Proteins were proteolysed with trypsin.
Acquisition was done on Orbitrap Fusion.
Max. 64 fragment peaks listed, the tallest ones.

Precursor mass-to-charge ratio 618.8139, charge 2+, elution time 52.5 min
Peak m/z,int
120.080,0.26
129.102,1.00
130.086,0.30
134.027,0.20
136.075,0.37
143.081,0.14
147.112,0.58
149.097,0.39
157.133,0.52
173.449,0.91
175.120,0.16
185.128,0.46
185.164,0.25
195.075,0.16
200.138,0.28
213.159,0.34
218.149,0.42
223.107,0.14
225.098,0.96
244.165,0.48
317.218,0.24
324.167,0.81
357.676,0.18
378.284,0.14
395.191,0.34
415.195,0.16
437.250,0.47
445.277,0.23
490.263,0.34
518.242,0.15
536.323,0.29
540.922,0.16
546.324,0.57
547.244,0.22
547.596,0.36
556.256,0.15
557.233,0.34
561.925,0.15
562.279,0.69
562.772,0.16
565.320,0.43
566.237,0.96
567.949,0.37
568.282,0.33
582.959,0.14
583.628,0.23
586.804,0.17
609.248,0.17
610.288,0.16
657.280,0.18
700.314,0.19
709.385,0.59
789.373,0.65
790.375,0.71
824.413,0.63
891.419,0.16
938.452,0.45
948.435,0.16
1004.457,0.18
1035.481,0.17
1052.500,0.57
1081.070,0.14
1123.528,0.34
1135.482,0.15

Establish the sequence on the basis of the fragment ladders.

Precursor m/z = 618.8139, charge = 2+, neutral mass = 1235.613 Da.

Beginning at water plus a proton (19.018), read the y ions from the C-terminus:
y1 147.112: +128.094 = K
y2 218.149: +71.037 = A
y3 317.218: +99.069 = V
y4 445.277: +128.059 = Q
y5 546.324: +101.047 = T
y6 709.385: +163.061 = Y
y7 824.413: +115.028 = D
y8 938.452: +114.039 = N
y9 1052.500: +114.048 = N
y10 1123.528: +71.028 = A
Delta (MH+ - last y): 113.09 = L/I

The matched sequence, LANNDYTQVAK, has a theoretical mass of 1235.615 Da. Telling L from I takes more than these masses.

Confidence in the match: 0.99
Labelled peaks: y1-H2O = 129.102 | y1-NH3 = 130.086 | immonium Y = 136.075 | y1 = 147.112 | a2 = 157.133 | b2 = 185.128 | y2-H2O = 200.138 | y2 = 218.149 | y3 = 317.218 | y4 = 445.277 | y9-NH3 2+ = 518.242 | y5 = 546.324 | y6 = 709.385 | y7 = 824.413 | y8 = 938.452 | y9-NH3 = 1035.481 | y9 = 1052.500 | y10 = 1123.528